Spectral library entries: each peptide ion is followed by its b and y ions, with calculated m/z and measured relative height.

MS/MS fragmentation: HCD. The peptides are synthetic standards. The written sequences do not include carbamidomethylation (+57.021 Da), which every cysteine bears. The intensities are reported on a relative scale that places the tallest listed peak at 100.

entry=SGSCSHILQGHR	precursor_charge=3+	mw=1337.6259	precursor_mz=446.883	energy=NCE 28
Peak | m/z | RA | Annotation
1 | 597.793 | 100 | y10(2+)
2 | 626.304 | 99 | y11(2+)
3 | 497.258 | 84 | y4
4 | 610.342 | 59 | y5
5 | 554.277 | 49 | y9(2+)
6 | 145.061 | 35 | b2
7 | 474.262 | 33 | y8(2+)
8 | 175.119 | 30 | y1
9 | 723.426 | 26 | y6
10 | 369.199 | 26 | y3
11 | 232.093 | 10 | b3

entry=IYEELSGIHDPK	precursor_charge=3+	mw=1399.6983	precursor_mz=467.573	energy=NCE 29
Peak | m/z | RA | Annotation
1 | 244.166 | 100 | y2
2 | 753.389 | 19 | y7
3 | 644.314 | 16 | y11(2+)
4 | 277.155 | 16 | b2
5 | 562.783 | 10 | y10(2+)
6 | 147.113 | 9 | y1
7 | 666.357 | 9 | y6
8 | 866.473 | 9 | y8
9 | 498.261 | 8 | y9(2+)
10 | 995.516 | 7 | y9
11 | 496.251 | 6 | y4
12 | 535.240 | 5 | b4
13 | 406.197 | 4 | b3
14 | 735.356 | 3 | b6
15 | 359.193 | 3 | y3
16 | 579.277 | 3 | b10(2+)
17 | 433.740 | 2 | y8(2+)
18 | 648.324 | 2 | b5
19 | 792.377 | 1 | b7
20 | 377.198 | 1 | y7(2+)
21 | 1124.558 | 1 | y10
22 | 609.336 | 1 | y5

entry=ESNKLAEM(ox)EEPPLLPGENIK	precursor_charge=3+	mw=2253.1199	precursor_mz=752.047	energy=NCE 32
Peak | m/z | RA | Annotation
1 | 539.319 | 100 | y10(2+)
2 | 657.357 | 78 | y6
3 | 1077.630 | 38 | y10
4 | 980.578 | 26 | y9
5 | 770.441 | 15 | y7
6 | 1177.504 | 15 | b10
7 | 147.113 | 11 | y1
8 | 329.182 | 10 | y6(2+)
9 | 490.792 | 9 | y9(2+)
10 | 883.525 | 7 | y8
11 | 643.341 | 6 | b6
12 | 572.304 | 6 | b5
13 | 1048.462 | 3 | b9
14 | 459.220 | 3 | b4
15 | 772.384 | 3 | b7
16 | 919.419 | 3 | b8
17 | 460.213 | 2 | b8(2+)
18 | 560.304 | 2 | y5
19 | 374.240 | 2 | y3
20 | 503.282 | 2 | y4
21 | 260.197 | 2 | y2

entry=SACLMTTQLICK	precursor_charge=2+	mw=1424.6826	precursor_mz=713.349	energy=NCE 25
Peak | m/z | RA | Annotation
1 | 863.466 | 100 | y7
2 | 994.506 | 97 | y8
3 | 307.143 | 53 | y2
4 | 1107.590 | 52 | y9
5 | 634.314 | 50 | y10(2+)
6 | 319.107 | 44 | b3
7 | 762.418 | 38 | y6
8 | 432.191 | 31 | b4
9 | 147.113 | 30 | y1
10 | 420.228 | 24 | y3
11 | 533.312 | 20 | y4
12 | 563.232 | 9 | b5
13 | 661.370 | 9 | y5
14 | 1006.470 | 9 | b9
15 | 1267.621 | 6 | y10

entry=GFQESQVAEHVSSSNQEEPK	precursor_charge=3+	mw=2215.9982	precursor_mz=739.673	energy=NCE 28
Peak | m/z | RA | Annotation
1 | 878.411 | 100 | y16(2+)
2 | 942.932 | 98 | y17(2+)
3 | 721.331 | 60 | y13(2+)
4 | 770.866 | 49 | y14(2+)
5 | 1006.961 | 45 | y18(2+)
6 | 1005.448 | 43 | y9
7 | 244.166 | 39 | y2
8 | 205.097 | 33 | b2
9 | 333.156 | 24 | b3
10 | 834.895 | 22 | y15(2+)
11 | 1104.517 | 19 | y10
12 | 621.291 | 15 | y11(2+)
13 | 147.113 | 8 | y1
14 | 918.416 | 8 | y8
15 | 462.198 | 7 | b4
16 | 677.289 | 7 | b6
17 | 685.813 | 7 | y12(2+)
18 | 831.384 | 6 | y7